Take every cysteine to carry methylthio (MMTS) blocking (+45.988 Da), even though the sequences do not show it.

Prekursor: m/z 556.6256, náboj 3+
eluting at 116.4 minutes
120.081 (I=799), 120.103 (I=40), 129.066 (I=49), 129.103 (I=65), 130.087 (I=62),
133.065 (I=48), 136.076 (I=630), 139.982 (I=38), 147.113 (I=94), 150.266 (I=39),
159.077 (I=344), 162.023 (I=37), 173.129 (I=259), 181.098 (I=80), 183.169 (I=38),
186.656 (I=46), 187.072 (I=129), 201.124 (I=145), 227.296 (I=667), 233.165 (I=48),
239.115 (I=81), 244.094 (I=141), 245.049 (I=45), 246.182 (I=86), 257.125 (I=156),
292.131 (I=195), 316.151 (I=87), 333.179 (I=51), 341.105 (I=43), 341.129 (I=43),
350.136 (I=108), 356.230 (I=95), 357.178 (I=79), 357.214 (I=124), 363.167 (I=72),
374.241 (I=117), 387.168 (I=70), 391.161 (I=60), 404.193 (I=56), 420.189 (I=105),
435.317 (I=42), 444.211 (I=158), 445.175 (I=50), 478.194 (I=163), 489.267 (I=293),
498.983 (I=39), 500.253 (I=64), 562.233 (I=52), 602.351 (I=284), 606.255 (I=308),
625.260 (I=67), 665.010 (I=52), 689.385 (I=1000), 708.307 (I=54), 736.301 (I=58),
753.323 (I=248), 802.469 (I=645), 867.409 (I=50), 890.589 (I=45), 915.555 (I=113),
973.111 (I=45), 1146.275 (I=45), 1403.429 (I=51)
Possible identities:
#1 DAYQQFLLSLDQVK: 99%
Elemental formula: C76H118N18O24; Monoisotopic mass: 1666.8566 Da; Precursor error: -1.0 ppm; Explained intensity: 77%; Cleavages seen: 12 of 13; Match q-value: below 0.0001
Peak identities:
120.081,immonium F
129.103,y(1)-H2O+
130.087,y(1)-NH3+
136.076,immonium Y
147.113,y(1)+
159.077,a(2)+
173.129,int LS-CO
187.072,b(2)+
201.124,int LS
244.094,int DQ
246.182,y(2)+
257.125,int QQ
292.131,int YQ
316.151,int SLD
350.136,b(3)+
356.230,y(3)-H2O+
357.178,int LDQ
357.214,y(3)-NH3+
363.167,int AYQ
374.241,y(3)+
404.193,int QQF
420.189,int YQQ
444.211,int SLDQ
478.194,b(4)+
489.267,y(4)+
602.351,y(5)+
606.255,b(5)+
689.385,y(6)+
736.301,b(6)-NH3+
753.323,b(6)+
802.469,y(7)+
915.555,y(8)+

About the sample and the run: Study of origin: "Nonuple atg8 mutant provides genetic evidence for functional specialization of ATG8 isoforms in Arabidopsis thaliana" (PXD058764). The sample comes from Arabidopsis thaliana. Recorded for this sample: strain: Col-0; material: seedlings, 7-day-old; extract: streptavidin pull-down of biotinylated proteins, on-bead trypsin digest. For digestion, trypsin was used. Mass spectrometer Orbitrap Exploris 480, fragmentation HCD.